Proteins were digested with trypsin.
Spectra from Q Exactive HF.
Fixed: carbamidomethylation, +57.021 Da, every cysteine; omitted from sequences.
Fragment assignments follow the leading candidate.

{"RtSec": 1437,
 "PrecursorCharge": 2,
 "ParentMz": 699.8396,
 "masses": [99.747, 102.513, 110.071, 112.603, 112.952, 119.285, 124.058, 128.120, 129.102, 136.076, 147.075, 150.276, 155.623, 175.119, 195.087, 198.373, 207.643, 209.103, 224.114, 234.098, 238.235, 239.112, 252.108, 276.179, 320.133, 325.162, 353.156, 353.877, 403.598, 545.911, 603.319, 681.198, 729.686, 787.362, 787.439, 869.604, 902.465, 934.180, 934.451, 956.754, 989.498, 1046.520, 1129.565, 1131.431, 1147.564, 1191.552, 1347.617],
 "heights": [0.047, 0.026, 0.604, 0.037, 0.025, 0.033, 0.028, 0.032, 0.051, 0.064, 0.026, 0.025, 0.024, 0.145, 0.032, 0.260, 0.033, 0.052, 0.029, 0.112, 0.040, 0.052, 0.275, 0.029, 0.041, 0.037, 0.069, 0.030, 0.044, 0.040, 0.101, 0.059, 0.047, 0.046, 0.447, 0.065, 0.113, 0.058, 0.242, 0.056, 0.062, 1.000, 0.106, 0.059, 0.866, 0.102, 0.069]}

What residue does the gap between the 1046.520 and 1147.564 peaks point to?
The residue mass of threonine (T) is 101.048, which matches the gap of 101.044.

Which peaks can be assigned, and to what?
175.119 -> y1 +R, 603.319 -> y6, 787.439 -> y8 +AI, 902.465 -> y9 +D, 989.498 -> y10 +S, 1046.520 -> y11 +G, 1147.564 -> y12 +T, 252.108 -> b3 +GGH, 353.156 -> b4 +T, 1129.565 -> y12-H2O, 234.098 -> b3-H2O, 224.114 -> a3, 325.162 -> a4, 195.087 -> int. GH, 239.112 -> int. HT, 110.071 -> imm. H

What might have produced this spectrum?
{"GGHTGSDAINSGGIR": 0.99}

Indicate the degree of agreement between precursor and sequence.
Calculation gives m/z 699.8397, hence an error of -0.1 ppm.

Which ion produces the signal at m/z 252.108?
m/z 252.108: b3, the first 3 residues (GGH), charge 1+.

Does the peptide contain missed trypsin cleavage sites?
The peptide contains none.